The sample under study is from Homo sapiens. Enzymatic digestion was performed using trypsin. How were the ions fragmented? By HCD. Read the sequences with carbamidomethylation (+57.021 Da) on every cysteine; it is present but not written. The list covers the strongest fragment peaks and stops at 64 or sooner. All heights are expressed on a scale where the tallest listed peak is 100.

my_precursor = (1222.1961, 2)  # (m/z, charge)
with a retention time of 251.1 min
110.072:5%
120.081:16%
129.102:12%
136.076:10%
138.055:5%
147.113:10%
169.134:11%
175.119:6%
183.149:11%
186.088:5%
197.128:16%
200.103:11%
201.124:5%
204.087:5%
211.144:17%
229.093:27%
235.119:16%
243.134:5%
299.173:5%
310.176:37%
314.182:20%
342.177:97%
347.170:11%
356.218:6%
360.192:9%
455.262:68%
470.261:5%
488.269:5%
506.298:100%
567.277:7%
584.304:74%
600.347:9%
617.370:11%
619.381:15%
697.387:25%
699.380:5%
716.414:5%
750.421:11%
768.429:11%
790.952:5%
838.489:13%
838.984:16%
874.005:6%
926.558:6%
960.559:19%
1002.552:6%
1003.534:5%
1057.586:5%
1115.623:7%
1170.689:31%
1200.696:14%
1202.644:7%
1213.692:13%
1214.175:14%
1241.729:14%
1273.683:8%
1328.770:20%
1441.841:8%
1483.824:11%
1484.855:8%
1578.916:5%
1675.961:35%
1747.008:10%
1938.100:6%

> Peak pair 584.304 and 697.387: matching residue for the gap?
A gap of 113.083 fits leucine or isoleucine (L/I), residue mass 113.084.

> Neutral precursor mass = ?
Take the m/z, subtract 1.00728, multiply what remains by 2, and you get 2442.378 Da.

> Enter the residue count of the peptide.
Residue count: 22.

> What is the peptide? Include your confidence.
{"(+43.01)-ANLLEIAPHLSAPLPIMLPVYK": "99%"}

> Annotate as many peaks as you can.
imm H (110.072); y_1-H2O (129.102); imm Y (136.076); y_1 (147.113); PV-CO internal (169.134); PL-CO internal (183.149); PV internal (197.128); LS internal (201.124); PL internal (211.144); b_2 (229.093); PH internal (235.119); LE internal (243.134); y_2 (310.176); a_3 (314.182); b_3 (342.177); LLE internal (356.218); PVY internal (360.192); b_4 (455.262); NLLE internal (470.261); y_4 (506.298); b_5-NH3 (567.277); b_5 (584.304); y_5 (619.381); b_6 (697.387); y_6 (750.421); b_7 (768.429); b_15^2+ (790.952); y_15^2+ (838.489); b_16-NH3^2+ (838.984); y_16^2+ (874.005); y_8 (960.559); b_9 (1002.552); b_10 (1115.623); y_10 (1170.689); b_11 (1202.644); parent-NH3^2+ (1213.692); y_11 (1241.729); b_12 (1273.683); y_12 (1328.770); y_13 (1441.841); b_14 (1483.824); y_14 (1578.916); y_15 (1675.961); y_16 (1747.008); b_18 (1938.100)

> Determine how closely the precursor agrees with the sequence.
theoretical_mz=1222.1927; error=+2.8 ppm.

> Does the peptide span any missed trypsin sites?
None present.

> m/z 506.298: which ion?
m/z 506.298 is assigned as y_4, that is, the last 4 residues (PVYK), charge 1+.

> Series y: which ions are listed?
y1, y2, y4, y5, y6, y8, y10, y11, y12, y13, y14, y15 and y16.